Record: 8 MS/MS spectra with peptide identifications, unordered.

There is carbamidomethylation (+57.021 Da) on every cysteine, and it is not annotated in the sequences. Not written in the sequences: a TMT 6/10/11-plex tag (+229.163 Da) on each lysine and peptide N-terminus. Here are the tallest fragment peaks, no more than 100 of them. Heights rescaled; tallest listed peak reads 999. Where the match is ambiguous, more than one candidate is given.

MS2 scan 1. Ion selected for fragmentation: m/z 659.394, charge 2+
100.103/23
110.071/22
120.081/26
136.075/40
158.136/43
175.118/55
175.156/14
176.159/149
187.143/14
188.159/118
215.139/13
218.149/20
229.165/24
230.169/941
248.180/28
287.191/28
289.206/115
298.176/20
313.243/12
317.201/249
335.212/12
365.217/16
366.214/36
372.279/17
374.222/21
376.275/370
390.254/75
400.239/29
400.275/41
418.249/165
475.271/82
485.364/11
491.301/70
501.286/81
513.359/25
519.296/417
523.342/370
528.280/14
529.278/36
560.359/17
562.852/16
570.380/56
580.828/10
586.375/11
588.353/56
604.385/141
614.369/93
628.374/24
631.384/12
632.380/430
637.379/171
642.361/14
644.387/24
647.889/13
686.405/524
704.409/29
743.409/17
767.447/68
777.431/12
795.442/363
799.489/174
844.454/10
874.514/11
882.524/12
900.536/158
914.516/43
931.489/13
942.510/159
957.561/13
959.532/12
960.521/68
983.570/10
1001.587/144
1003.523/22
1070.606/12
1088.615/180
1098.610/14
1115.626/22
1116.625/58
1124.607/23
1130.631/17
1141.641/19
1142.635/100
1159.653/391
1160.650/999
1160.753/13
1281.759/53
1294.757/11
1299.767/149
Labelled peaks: {"376.275": "y1", "523.342": "y2", "686.405": "y3", "799.489": "y4", "900.536": "y5", "1001.587": "y6", "317.201": "b1", "418.249": "b2", "519.296": "b3", "632.380": "b4", "795.442": "b5", "942.510": "b6", "882.524": "y5-H2O", "983.570": "y6-H2O", "400.239": "b2-H2O", "501.286": "b3-H2O", "614.369": "b4-H2O", "777.431": "b5-H2O", "289.206": "a1", "390.254": "a2", "491.301": "a3", "604.385": "a4", "767.447": "a5", "914.516": "a6", "187.143": "int. TI-CO", "215.139": "int. TI", "120.081": "F immonium", "136.075": "Y immonium", "230.169": "whole tag"}
Putative peptide: STTIYFK
Reliability: almost certain, 99%
Formula: C57[13C]8H102N10[15N]2O16; Intensity explained: 60%; Species: Nematostella vectensis

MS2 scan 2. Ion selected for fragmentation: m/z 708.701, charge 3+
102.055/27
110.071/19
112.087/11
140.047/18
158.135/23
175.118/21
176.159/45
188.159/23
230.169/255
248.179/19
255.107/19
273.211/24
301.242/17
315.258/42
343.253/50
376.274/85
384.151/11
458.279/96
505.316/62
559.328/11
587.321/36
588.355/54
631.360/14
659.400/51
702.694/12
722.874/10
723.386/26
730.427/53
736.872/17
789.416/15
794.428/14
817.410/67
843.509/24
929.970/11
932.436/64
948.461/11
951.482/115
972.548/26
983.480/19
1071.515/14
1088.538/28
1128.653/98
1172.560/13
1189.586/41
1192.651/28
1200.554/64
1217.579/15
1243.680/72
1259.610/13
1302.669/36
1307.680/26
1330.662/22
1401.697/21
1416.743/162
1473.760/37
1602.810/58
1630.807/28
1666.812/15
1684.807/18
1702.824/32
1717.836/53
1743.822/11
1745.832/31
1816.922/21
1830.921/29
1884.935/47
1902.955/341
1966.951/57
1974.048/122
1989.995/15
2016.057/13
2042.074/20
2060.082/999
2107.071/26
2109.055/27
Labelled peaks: {"376.274": "y1", "505.316": "y2", "723.386": "y4", "794.428": "y5", "1192.651": "y8", "1307.680": "y9", "1666.812": "y12", "343.253": "b1", "458.279": "b2", "587.321": "b3", "817.410": "b5", "932.436": "b6", "1088.538": "b7", "1217.579": "b8", "1330.662": "b9", "1401.697": "b10", "736.872": "b11^2", "588.355": "y3-CH4SO", "730.427": "y5-CH4SO", "843.509": "y6-CH4SO", "972.548": "y7-CH4SO", "1128.653": "y8-CH4SO", "1243.680": "y9-CH4SO", "1473.760": "y11-CH4SO", "1602.810": "y12-CH4SO", "1717.836": "y13-CH4SO", "1071.515": "b7-NH3", "1200.554": "b8-NH3", "1684.807": "b13-CH4SO", "315.258": "a1", "559.328": "a3", "789.416": "a5", "1189.586": "a8", "1302.669": "a9", "702.694": "p-H2O^3", "102.055": "E immonium", "112.087": "R-NH3 immonium", "230.169": "whole tag"}
Putative peptide: IDETEDRELAAM[+15.9949]EK
Reliability: almost certain, 99%
Formula: C83[13C]8H152N20[15N]2O33S; Intensity explained: 41%; Species: Nematostella vectensis

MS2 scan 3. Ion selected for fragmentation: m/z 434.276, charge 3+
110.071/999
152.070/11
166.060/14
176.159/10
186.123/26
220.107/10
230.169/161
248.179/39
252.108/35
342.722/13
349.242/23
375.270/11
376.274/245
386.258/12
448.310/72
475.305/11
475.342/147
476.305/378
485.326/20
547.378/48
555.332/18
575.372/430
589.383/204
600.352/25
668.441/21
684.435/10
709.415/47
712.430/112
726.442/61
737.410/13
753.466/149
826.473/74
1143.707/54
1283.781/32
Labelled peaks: {"376.274": "y1", "475.342": "y2", "589.383": "y3", "726.442": "y4", "476.305": "b2", "575.372": "b3", "712.430": "b4", "826.473": "b5", "709.415": "y4-NH3", "349.242": "a1", "448.310": "a2", "547.378": "a3", "684.435": "a4", "252.108": "int. HN", "110.071": "H immonium", "230.169": "whole tag"}
Putative peptide: FVVHNVK
Reliability: almost certain, 99%
Formula: C56[13C]8H103N13[15N]2O13; Intensity explained: 86%; Species: Nematostella vectensis

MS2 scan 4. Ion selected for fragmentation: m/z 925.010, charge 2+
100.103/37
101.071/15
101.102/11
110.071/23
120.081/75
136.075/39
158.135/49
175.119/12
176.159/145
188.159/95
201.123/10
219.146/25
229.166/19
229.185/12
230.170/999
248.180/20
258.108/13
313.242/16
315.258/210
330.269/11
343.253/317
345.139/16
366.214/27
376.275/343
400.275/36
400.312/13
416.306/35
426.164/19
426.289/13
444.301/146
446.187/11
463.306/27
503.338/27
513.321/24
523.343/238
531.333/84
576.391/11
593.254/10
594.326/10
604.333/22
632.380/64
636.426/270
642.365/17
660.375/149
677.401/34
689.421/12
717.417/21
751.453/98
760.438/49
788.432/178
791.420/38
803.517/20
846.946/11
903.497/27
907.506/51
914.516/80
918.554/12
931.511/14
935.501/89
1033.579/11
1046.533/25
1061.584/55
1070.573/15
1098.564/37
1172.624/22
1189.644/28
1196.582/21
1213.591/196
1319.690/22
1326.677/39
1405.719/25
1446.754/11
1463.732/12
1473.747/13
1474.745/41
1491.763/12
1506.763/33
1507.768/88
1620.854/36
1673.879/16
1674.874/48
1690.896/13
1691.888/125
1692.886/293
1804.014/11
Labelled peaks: {"376.275": "y1", "523.343": "y2", "636.426": "y3", "751.453": "y4", "914.516": "y5", "1061.584": "y6", "1189.644": "y7", "1405.719": "y9", "1506.763": "y10", "343.253": "b1", "444.301": "b2", "531.333": "b3", "660.375": "b4", "788.432": "b5", "935.501": "b6", "1098.564": "b7", "1213.591": "b8", "1326.677": "b9", "1473.747": "b10", "1172.624": "y7-NH3", "426.289": "b2-H2O", "513.321": "b3-H2O", "642.365": "b4-H2O", "315.258": "a1", "416.306": "a2", "503.338": "a3", "632.380": "a4", "760.438": "a5", "907.506": "a6", "1070.573": "a7", "258.108": "int. EQ", "345.139": "int. SEQ", "426.164": "int. FYD", "446.187": "int. TSEQ", "101.071": "Q immonium", "120.081": "F immonium", "136.075": "Y immonium", "230.170": "whole tag"}
Putative peptide: LTSEQFYDIFK
Reliability: almost certain, 99%
Formula: C82[13C]8H135N15[15N]2O24; Intensity explained: 72%; Species: Nematostella vectensis

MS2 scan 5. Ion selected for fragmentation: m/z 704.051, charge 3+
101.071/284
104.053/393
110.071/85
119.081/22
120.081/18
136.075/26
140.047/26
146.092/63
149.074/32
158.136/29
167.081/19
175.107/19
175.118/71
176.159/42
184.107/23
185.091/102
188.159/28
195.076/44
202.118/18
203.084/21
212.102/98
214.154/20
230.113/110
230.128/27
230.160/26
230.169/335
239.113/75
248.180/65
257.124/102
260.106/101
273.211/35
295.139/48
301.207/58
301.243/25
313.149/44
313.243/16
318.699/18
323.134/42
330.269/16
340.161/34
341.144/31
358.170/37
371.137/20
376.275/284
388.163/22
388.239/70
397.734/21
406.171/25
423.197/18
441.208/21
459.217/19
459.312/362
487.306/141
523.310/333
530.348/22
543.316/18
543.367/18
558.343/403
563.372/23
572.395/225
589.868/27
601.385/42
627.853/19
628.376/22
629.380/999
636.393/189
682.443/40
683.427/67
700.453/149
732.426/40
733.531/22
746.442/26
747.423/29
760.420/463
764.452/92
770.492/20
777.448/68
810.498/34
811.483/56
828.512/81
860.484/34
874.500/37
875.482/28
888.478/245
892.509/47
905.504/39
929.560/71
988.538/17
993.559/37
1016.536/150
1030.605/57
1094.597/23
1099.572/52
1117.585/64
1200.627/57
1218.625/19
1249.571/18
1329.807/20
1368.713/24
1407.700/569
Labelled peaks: {"376.275": "y1", "523.310": "y2", "636.393": "y3", "318.699": "y3^2", "764.452": "y4", "892.509": "y5", "993.559": "y6", "1094.597": "y7", "301.207": "b1", "388.239": "b2", "487.306": "b3", "558.343": "b4", "629.380": "b5", "760.420": "b6", "888.478": "b7", "1016.536": "b8", "1117.585": "b9", "1218.625": "b10", "572.395": "y3-CH4SO", "700.453": "y4-CH4SO", "746.442": "y4-H2O", "747.423": "y4-NH3", "828.512": "y5-CH4SO", "875.482": "y5-NH3", "929.560": "y6-CH4SO", "1030.605": "y7-CH4SO", "1099.572": "b9-H2O", "1200.627": "b10-H2O", "273.211": "a1", "459.312": "a3", "530.348": "a4", "601.385": "a5", "732.426": "a6", "860.484": "a7", "988.538": "a8", "202.118": "int. QT-CO", "203.084": "int. AM", "212.102": "int. QT-H2O", "230.113": "int. QT", "257.124": "int. QQ", "260.106": "int. MQ", "340.161": "int. QQT-H2O", "358.170": "int. QQT", "388.163": "int. MQQ", "459.217": "int. QQTT", "101.071": "Q immonium", "104.053": "M immonium", "230.169": "whole tag"}
Putative peptide: ASVAAMQQTTQQIM[+15.9949]K
Reliability: almost certain, 99%
Formula: C83[13C]8H158N22[15N]2O28S2; Intensity explained: 74%; Species: Nematostella vectensis

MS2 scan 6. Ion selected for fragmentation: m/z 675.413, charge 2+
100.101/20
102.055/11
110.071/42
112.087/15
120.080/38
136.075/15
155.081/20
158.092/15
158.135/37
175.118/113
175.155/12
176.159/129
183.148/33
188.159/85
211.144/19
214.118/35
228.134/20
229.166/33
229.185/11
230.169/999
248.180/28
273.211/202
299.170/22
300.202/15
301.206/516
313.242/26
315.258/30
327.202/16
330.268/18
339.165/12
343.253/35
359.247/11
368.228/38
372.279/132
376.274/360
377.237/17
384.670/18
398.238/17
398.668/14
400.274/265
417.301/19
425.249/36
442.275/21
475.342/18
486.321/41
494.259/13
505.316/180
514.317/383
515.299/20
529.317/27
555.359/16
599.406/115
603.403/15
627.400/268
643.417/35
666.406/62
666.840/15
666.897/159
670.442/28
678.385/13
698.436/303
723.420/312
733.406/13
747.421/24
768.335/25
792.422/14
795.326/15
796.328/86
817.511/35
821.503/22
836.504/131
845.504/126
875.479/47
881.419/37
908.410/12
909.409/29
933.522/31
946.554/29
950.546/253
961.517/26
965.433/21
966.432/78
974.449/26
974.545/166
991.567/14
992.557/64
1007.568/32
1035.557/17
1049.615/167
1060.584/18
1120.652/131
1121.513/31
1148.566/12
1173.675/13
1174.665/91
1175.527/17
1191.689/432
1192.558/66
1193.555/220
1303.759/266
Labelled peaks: {"376.274": "y1", "505.316": "y2", "723.420": "y4", "836.504": "y5", "950.546": "y6", "1049.615": "y7", "301.206": "b1", "400.274": "b2", "514.317": "b3", "627.400": "b4", "698.436": "b5", "845.504": "b6", "974.545": "b7", "359.247": "y1-NH3", "933.522": "y6-NH3", "273.211": "a1", "372.279": "a2", "486.321": "a3", "599.406": "a4", "670.442": "a5", "817.511": "a6", "946.554": "a7", "666.406": "p-H2O^2", "666.897": "p-NH3^2", "214.118": "int. VN", "228.134": "int. NL", "299.170": "int. NLA", "327.202": "int. VNL", "398.238": "int. VNLA", "102.055": "E immonium", "120.080": "F immonium", "230.169": "whole tag"}
Putative peptide: AVNLAFEK
Reliability: almost certain, 99%
Formula: C57[13C]8H106N12[15N]2O16; Intensity explained: 65%; Species: Nematostella vectensis

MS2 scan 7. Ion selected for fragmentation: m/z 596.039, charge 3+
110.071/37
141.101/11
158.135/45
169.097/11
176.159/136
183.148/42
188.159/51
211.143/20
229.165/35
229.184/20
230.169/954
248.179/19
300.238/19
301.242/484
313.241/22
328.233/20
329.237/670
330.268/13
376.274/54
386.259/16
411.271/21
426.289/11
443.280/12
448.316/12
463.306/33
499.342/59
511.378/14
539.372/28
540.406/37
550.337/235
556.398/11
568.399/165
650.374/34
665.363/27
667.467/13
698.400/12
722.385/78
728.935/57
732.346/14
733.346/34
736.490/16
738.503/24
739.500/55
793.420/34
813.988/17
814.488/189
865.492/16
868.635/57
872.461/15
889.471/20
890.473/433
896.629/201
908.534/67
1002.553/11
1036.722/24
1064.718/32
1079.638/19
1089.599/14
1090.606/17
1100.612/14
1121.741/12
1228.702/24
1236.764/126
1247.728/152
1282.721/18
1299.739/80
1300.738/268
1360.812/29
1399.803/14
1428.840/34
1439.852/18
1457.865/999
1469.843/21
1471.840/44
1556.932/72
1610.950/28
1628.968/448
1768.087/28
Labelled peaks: {"376.274": "y1", "463.306": "y2", "550.337": "y3", "665.363": "y4", "722.385": "y5", "793.420": "y6", "890.473": "y7", "1247.728": "y8", "1360.812": "y9", "1457.865": "y10", "329.237": "b1", "426.289": "b2", "539.372": "b3", "896.629": "b4", "1064.718": "b6", "1121.741": "b7", "1236.764": "b8", "872.461": "y7-H2O", "1439.852": "y10-H2O", "301.242": "a1", "511.378": "a3", "868.635": "a4", "1036.722": "a6", "141.101": "int. PA-CO", "169.097": "int. PA", "183.148": "int. PI-CO", "211.143": "int. PI", "568.399": "int. PIK", "736.490": "int. PIKPA", "230.169": "whole tag"}
Putative peptide: VPIKPAGDSSK
Reliability: almost certain, 99%
Formula: C72[13C]12H143N16[15N]3O22; Intensity explained: 69%; Species: Nematostella vectensis

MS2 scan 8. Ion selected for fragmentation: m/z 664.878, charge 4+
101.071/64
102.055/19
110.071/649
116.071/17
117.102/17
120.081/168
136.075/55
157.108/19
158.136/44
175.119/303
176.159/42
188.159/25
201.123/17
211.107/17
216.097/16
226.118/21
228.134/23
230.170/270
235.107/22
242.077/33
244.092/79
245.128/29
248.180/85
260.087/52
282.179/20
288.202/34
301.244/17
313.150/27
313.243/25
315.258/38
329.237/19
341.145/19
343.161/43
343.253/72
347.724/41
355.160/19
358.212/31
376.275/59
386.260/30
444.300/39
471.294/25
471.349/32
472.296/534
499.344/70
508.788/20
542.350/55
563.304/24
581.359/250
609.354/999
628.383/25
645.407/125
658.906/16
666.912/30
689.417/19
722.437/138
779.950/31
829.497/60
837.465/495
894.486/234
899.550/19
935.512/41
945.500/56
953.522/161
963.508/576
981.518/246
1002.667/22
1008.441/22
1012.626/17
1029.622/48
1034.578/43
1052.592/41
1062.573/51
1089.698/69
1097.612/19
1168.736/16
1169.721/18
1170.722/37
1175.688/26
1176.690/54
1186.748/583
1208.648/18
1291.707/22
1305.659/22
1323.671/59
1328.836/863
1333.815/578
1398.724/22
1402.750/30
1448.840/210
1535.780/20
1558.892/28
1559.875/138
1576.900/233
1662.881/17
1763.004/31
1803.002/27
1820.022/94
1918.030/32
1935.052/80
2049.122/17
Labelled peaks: {"175.119": "y1", "288.202": "y2", "645.407": "y5", "1002.667": "y6", "1089.698": "y7", "1186.748": "y8", "1333.815": "y9", "1448.840": "y10", "1576.900": "y11", "1763.004": "y13", "1820.022": "y14", "1935.052": "y15", "343.253": "b1", "472.296": "b2", "609.354": "b3", "722.437": "b4", "837.465": "b5", "894.486": "b6", "981.518": "b7", "1208.648": "b9", "1323.671": "b10", "157.108": "y1-H2O", "628.383": "y5-NH3", "1168.736": "y8-H2O", "1169.721": "y8-NH3", "1558.892": "y11-H2O", "1559.875": "y11-NH3", "779.950": "y11-H2O^2", "1803.002": "y14-NH3", "1918.030": "y15-NH3", "963.508": "b7-H2O", "1062.573": "b8-H2O", "1305.659": "b10-H2O", "315.258": "a1", "444.300": "a2", "581.359": "a3", "953.522": "a7", "216.097": "int. QD-CO", "228.134": "int. VQ", "242.077": "int. DGS-H2O", "244.092": "int. QD", "245.128": "int. FP", "260.087": "int. DGS", "343.161": "int. VQD", "358.212": "int. PFL", "471.294": "int. PFLI", "542.350": "int. PSK", "689.417": "int. FPSK", "899.550": "int. PSKPFL", "101.071": "Q immonium", "102.055": "E immonium", "110.071": "H immonium", "120.081": "F immonium", "230.170": "whole tag"}
Putative peptide: LEHLDGSVQDFPSKPFLIR
Reliability: almost certain, 99%
Formula: C117[13C]8H196N28[15N]2O33; Intensity explained: 78%; Species: Nematostella vectensis

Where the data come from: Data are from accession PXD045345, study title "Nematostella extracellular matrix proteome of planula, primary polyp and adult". Derived from Nematostella vectensis. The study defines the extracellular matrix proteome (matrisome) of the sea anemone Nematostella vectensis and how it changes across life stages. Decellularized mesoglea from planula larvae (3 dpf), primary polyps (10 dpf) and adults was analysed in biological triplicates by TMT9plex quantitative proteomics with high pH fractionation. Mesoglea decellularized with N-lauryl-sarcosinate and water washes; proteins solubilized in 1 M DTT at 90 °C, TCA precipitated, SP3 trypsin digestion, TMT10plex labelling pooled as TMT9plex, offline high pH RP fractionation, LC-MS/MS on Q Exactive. The digestion used trypsin. Instrument = Q Exactive.